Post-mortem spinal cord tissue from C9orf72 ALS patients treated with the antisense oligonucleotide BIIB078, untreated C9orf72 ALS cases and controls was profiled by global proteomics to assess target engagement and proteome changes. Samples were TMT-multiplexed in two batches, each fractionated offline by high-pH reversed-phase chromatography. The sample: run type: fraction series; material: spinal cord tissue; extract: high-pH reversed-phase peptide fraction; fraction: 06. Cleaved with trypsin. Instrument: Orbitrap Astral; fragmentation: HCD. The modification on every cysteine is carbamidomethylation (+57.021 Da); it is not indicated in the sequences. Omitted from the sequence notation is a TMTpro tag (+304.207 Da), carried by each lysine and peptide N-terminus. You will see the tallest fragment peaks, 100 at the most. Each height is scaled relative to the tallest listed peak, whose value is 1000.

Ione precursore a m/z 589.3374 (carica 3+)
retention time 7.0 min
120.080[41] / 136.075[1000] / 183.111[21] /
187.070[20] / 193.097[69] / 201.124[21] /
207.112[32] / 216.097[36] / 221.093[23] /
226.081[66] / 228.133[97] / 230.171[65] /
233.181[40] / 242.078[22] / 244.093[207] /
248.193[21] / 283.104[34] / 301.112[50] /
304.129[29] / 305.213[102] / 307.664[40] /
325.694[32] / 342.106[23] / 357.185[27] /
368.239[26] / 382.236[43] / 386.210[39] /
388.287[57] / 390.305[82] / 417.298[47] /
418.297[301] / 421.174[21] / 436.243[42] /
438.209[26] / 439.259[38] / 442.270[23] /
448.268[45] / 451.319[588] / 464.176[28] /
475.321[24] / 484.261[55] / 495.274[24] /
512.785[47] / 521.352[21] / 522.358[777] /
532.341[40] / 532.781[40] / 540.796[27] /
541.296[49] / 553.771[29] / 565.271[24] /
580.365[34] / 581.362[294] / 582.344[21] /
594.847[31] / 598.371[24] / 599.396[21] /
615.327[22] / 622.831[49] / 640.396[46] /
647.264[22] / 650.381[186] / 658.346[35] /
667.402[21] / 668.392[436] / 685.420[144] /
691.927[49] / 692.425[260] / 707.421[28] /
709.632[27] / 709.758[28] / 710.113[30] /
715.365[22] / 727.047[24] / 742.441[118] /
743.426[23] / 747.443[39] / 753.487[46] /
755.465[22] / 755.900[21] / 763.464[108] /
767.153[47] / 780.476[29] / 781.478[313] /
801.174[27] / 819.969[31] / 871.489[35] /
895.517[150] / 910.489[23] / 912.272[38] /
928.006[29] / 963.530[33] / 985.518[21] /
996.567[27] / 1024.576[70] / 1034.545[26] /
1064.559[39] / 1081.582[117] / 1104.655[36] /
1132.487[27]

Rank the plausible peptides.
- IYSLNEGYAK, confident, 99%

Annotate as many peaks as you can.
Y immonium 136.075
int. SL-18 183.111
int. EG 187.070
int. GY-28 193.097
int. SL 201.124
int. NE-28 216.097
int. GY 221.093
int. NE-18 226.081
int. LN 228.133
int. NE 244.093
int. NEG-18 283.104
int. NEG 301.112
intact tag 305.213
a1 390.305
b1 418.297
int. EGYA 421.174
y5^2 436.243
y1 451.319
int. NEGY 464.176
y6-18^2 484.261
y2 522.358
y7-18^2 540.796
y7-17^2 541.296
b2 581.362
a3 640.396
b3-18 650.381
b3 668.392
y3 685.420
y4 742.441
a4 753.487
b4-18 763.464
b4 781.478
y5 871.489
b5 895.517
y6 985.518
a6 996.567
b6 1024.576
b7-17 1064.559
b7 1081.582

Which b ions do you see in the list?
b1, b2, b3, b4, b5, b6 and b7.

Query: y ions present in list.
y1, y2, y3, y4, y5 and y6.

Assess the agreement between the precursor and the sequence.
The theoretical value, m/z 589.3375, yields a relative error of -0.2 ppm.

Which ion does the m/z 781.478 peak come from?
What appears at m/z 781.478 is b4, namely the first 4 residues (IYSL), charge 1+.